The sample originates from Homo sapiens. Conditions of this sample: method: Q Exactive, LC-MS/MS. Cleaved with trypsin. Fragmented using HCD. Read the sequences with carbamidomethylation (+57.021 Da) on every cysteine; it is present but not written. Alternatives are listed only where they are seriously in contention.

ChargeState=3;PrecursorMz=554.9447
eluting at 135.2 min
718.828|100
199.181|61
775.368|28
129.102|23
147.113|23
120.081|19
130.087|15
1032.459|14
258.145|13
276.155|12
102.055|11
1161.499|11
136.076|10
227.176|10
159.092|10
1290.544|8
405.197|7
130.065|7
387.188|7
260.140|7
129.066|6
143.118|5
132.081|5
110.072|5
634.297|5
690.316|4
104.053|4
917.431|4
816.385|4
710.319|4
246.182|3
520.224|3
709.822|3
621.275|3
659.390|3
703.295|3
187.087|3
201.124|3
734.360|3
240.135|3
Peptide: IIGGMWRDLTDEEK
Confidence: firm, 99%
Theoretical neutral mass: 1661.8083 Da
Precursor mass error: +2.4 ppm
Neutral mass: 1661.812 Da
Stretches of unproven order: G4-D8
Peak assignments:
102.055 immonium E
104.053 immonium M
129.102 y1-H2O
130.087 y1-NH3
147.113 y1
159.092 immonium W
199.181 a2
227.176 b2
258.145 y2-H2O
276.155 y2
387.188 y3-H2O
405.197 y3
520.224 y4
621.275 y5
690.316 y11++
709.822 y12-H2O++
710.319 y12-NH3++
718.828 y12++
734.360 y6
775.368 y13++